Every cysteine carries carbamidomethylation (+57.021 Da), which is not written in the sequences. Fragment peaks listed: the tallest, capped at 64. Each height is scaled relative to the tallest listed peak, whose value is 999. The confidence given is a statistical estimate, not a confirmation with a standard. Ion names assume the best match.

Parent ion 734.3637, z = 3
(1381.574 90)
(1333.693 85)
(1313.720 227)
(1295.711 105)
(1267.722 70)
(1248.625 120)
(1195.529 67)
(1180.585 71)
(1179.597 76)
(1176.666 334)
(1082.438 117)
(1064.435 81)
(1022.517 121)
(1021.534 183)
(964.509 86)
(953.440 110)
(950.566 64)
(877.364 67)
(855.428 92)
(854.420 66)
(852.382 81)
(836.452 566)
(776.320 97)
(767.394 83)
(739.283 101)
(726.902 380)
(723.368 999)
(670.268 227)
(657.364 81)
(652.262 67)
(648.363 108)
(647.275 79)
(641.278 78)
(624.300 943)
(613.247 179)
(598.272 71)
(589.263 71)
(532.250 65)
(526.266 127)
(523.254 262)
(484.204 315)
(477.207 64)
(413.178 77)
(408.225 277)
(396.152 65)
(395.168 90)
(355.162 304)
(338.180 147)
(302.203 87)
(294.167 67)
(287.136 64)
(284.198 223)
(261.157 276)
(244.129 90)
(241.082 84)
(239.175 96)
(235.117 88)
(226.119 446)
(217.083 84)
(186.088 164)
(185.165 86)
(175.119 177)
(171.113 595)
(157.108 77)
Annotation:
y2+: 261.157
y3+: 408.225
y4+: 523.254
y5+: 624.300
y6+: 723.368
y7+: 836.452
y8+: 964.509
y9+: 1021.534
y11+: 1179.597
y12+: 1248.625
b2+: 171.113
b3+: 284.198
b7+: 767.394
y2-NH3+: 244.129
internal GQ: 186.088
internal TD: 217.083
internal PQ: 226.119
internal TGQ: 287.136
internal PQE: 355.162
internal PQEE: 484.204
internal PQEEE: 613.247
internal PQEEEG: 670.268
Suggested sequence: AVLPQEEEGS[Dehydrated]GTGQLVTDFNK
Probability correct: 0.70
Other candidates: AVLPQEEEGSGT[Dehydrated]GQLVTDFNK - 0.10; AVLPQEEE[Dehydrated]GSGTGQLVTDFNK - 0.05
Neutral mass: 2200.069 Da

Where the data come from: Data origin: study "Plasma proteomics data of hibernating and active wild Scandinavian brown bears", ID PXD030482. The sample under study is from Ursus arctos arctos. Recorded for this sample: material: blood plasma (EDTA); extract: 50K MWCO filter permeate. The peptides result from digestion with trypsin. Instrument = Q Exactive HF; fragmentation = HCD.